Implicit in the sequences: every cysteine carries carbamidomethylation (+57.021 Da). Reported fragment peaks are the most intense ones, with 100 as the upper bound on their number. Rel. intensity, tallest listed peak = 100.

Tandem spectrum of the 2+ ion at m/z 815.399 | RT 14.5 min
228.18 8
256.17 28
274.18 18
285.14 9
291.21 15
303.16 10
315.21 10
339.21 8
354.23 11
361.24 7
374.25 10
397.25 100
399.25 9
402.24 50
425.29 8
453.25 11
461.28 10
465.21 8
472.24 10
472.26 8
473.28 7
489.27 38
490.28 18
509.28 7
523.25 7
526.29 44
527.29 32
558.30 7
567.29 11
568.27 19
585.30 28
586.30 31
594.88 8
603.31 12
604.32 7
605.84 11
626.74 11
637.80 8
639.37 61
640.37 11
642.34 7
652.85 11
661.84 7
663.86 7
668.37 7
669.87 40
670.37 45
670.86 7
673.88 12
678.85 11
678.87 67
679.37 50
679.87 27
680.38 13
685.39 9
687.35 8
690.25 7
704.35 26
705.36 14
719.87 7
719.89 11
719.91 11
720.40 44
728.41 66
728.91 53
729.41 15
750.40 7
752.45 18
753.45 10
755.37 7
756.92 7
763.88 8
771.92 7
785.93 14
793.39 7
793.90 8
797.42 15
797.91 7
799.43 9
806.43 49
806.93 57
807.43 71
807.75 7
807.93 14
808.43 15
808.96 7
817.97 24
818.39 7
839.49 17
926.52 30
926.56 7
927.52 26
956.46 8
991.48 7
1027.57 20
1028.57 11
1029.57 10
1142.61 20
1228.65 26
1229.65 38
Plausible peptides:
  SSVQSNTSSILESYK - 99%
Matched intensity: 44%; Bonds covered: 12 of 14; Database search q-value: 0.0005; From protein: Glutamine sensor PIB2 (PIB2, P53191); Protein positions: 395-409; Organism: Saccharomyces cerevisiae
Identified fragments: b3-H2O+ (256.17) | b3+ (274.18) | a4+ (374.25) | y3+ (397.25) | b4+ (402.24) | a5+ (461.28) | b5-NH3+ (472.24) | b5+ (489.27) | y4-NH3+ (509.28) | y4+ (526.29) | b6-H2O+ (585.30) | b6-NH3+ (586.30) | b6+ (603.31) | y5+ (639.37) | y5+ 13C (640.37) | y12++ (678.87) | b7-NH3+ (687.35) | b7+ (704.35) | b7+ 13C (705.36) | y13++ (728.41) | y6+ (752.45) | y6+ 13C (753.45) | y14++ (771.92) | precursor-H2O++ (806.43) | y7+ (839.49) | y8+ (926.52) | b10+ (991.48) | y9+ (1027.57) | y9+ 13C (1028.57) | y11+ (1228.65)

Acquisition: The sample under study is from Saccharomyces cerevisiae. Sample conditions: strain: BY4741; material: isolated vacuoles; genotype: vps35 deletion; time: stationary phase. Proteins were cut into peptides with trypsin. Fragment tolerance: 0.5 m/z.